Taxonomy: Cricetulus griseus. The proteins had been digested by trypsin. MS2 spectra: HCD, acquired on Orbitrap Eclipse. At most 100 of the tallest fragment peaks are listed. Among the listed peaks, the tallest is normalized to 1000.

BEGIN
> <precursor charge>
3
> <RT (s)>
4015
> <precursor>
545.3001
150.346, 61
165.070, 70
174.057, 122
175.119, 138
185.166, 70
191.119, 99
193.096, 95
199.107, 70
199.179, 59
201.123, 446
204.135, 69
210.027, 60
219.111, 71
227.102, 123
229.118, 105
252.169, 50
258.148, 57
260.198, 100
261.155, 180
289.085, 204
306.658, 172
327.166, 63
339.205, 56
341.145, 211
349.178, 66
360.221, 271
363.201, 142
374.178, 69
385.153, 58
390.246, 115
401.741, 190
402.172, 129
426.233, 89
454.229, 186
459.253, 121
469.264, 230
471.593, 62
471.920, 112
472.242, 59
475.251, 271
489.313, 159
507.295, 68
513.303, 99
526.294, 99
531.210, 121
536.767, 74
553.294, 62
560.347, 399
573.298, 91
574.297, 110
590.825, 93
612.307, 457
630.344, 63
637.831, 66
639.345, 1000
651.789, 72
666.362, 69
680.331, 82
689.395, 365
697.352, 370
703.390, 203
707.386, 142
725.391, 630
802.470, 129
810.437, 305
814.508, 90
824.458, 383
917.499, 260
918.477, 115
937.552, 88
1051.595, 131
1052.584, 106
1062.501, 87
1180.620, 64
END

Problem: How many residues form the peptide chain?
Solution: It contains 15 residues.

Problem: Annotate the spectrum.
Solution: 204.135 -> y2 | 261.155 -> y3 | 360.221 -> y4 | 475.251 -> y5 | 612.307 -> y6 | 306.658 -> y6++ | 725.391 -> y7 | 363.201 -> y7++ | 824.458 -> y8 | 937.552 -> y9 | 1051.595 -> y10 | 526.294 -> y10++ | 1180.620 -> y11 | 590.825 -> y11++ | 639.345 -> y12++ | 703.390 -> y13++ | 469.264 -> y13+++ | 229.118 -> b2 | 697.352 -> b6 | 349.178 -> b6++ | 810.437 -> b7 | 637.831 -> b11++ | 707.386 -> y7-H2O | 630.344 -> y12-H2O++ | 339.205 -> b3-H2O | 680.331 -> b6-NH3 | 201.123 -> a2 | 199.107 -> PE-CO internal | 227.102 -> PE internal | 341.145 -> PEN internal | 454.229 -> PENI internal | 553.294 -> PENIV internal

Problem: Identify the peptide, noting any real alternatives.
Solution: DLKPENIVLHDVGGK
Probability: 99%